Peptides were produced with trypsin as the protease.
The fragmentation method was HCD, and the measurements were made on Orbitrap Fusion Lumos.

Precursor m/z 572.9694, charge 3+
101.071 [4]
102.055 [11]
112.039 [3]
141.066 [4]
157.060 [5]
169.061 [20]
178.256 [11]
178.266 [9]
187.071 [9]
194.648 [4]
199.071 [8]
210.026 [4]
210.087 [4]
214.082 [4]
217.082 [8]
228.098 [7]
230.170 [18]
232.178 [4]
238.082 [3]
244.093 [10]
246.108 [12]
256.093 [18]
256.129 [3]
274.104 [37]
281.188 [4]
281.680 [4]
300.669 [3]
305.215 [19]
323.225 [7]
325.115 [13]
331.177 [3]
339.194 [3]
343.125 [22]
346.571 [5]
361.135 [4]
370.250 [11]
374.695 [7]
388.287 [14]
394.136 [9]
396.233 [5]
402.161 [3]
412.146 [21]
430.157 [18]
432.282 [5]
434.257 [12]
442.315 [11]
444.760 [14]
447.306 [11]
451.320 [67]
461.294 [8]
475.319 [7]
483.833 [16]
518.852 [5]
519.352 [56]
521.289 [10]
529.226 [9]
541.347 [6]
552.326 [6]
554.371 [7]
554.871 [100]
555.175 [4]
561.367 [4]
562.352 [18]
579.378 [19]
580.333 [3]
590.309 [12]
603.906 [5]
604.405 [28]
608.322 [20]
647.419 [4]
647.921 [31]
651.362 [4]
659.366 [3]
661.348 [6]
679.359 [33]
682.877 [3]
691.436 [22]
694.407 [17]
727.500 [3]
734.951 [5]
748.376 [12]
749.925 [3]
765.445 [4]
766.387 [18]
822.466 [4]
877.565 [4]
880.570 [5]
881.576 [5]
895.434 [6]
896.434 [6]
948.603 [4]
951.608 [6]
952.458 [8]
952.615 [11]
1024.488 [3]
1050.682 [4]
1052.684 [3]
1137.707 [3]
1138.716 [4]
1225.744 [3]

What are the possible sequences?
(tmtpro)-ESSASEGADQK(tmtpro) 0.99

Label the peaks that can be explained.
[(101.07, "imm. Q"), (102.06, "imm. E"), (228.10, "int. SSA-H2O"), (244.09, "int. GAD"), (246.11, "int. SSA"), (256.09, "int. SEG-H2O"), (274.10, "int. SEG"), (281.68, "y2-NH3^2+"), (305.22, "whole tag"), (339.19, "y3-NH3^2+"), (434.26, "b1"), (451.32, "y1"), (521.29, "b2"), (561.37, "y2-H2O"), (562.35, "y2-NH3"), (579.38, "y2"), (590.31, "b3-H2O"), (608.32, "b3"), (651.36, "a4"), (661.35, "b4-H2O"), (679.36, "b4"), (694.41, "y3"), (748.38, "b5-H2O"), (765.45, "y4"), (766.39, "b5"), (822.47, "y5"), (895.43, "b6"), (896.43, "b6 isotope"), (952.46, "b7")]

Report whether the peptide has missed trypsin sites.
Missed cleavages: none.